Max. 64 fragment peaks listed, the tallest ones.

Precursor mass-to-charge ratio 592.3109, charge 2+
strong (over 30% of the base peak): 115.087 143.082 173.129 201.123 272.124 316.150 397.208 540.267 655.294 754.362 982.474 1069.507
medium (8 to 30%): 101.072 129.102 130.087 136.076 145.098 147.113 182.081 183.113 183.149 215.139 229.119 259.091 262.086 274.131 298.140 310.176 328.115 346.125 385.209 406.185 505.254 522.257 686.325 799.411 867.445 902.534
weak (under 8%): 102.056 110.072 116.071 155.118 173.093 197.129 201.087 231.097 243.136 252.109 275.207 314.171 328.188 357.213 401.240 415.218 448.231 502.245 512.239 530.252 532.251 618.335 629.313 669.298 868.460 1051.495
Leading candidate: AAELIGPHNVY, probability 99%
Modifications: none; Calculated mass: 1182.6033 Da; Precursor error: +3.3 ppm; Backbone bonds with an ion: 6 of 10; Protein: Agmatinase (speB, P70999); Taxon: Bacillus subtilis; Residues the ladder does not order: G6-P7, H8-V10
Marked peaks:
* 102.056 = imm. E
* 110.072 = imm. H
* 115.087 = a2+
* 136.076 = imm. Y
* 143.082 = b2+
* 182.081 = y1+
* 272.124 = b3+
* 314.171 = int AEL
* 357.213 = a4+
* 385.209 = b4+
* 406.185 = int GPHN
* 448.231 = int PHNV
* 532.251 = y4+
* 669.298 = y6-NH3+
* 686.325 = y6+
* 799.411 = y7+

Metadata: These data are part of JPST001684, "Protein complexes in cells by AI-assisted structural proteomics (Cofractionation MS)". Source organism: Bacillus subtilis subsp. subtilis str. 168. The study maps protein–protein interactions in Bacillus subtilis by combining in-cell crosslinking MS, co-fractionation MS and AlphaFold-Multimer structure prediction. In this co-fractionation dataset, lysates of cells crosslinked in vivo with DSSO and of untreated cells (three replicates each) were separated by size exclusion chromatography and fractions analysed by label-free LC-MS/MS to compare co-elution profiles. The sample: strain: 168. The sample was digested using trypsin. Instrument used: Q Exactive.